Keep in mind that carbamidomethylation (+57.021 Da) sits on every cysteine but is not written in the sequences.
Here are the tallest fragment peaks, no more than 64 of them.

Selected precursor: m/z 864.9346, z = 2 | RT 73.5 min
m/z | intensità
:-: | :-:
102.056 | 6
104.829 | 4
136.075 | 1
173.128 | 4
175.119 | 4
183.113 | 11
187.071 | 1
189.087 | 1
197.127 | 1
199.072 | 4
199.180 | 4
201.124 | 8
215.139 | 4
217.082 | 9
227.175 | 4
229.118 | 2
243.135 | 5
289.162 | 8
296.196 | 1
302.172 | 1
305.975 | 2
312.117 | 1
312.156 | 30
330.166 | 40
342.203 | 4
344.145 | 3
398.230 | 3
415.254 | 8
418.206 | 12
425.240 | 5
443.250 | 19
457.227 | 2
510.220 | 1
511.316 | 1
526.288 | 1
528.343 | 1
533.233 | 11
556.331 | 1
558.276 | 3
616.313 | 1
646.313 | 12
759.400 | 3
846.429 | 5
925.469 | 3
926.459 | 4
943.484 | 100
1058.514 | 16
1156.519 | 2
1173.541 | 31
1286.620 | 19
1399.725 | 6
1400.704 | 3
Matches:
  ISELLDDPSIIDENR, probability 99%
Mods: none; Molecular formula: C73H121N19O29; Precursor error: -1.8 ppm; Intensity explained: 94%; Cleavages seen: 13 of 14; From protein: Probable endoribonuclease YicC (CD630_25890, Q182S9); Species: Clostridioides difficile; Measured neutral mass: 1727.855 Da; Order taken from the database: I1-S2
Ion assignments: [(102.056, "Imm-E"), (173.128, "a2"), (175.119, "y1"), (183.113, "b2-H2O"), (189.087, "internal SE-CO"), (199.072, "internal SE-H2O"), (199.180, "internal LL-CO"), (201.124, "b2"), (215.139, "internal EL-CO"), (217.082, "internal SE"), (227.175, "internal LL"), (229.118, "internal LD"), (243.135, "internal EL"), (289.162, "y2"), (302.172, "a3"), (312.156, "b3-H2O"), (330.166, "b3"), (342.203, "internal LLD"), (344.145, "internal LDD"), (415.254, "a4"), (418.206, "y3"), (425.240, "b4-H2O"), (443.250, "b4"), (457.227, "internal LLDD"), (526.288, "internal PSIID"), (528.343, "a5"), (533.233, "y4"), (556.331, "b5"), (646.313, "y5"), (759.400, "y6"), (846.429, "y7"), (925.469, "y8-H2O"), (926.459, "y8-NH3"), (943.484, "y8"), (1058.514, "y9"), (1156.519, "y10-NH3"), (1173.541, "y10"), (1286.620, "y11"), (1399.725, "y12")]

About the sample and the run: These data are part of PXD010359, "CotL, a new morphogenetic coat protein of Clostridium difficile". Sample source (organism): Clostridioides difficile 630. The digesting enzyme was trypsin. MS2 spectra: HCD, acquired on Q Exactive HF.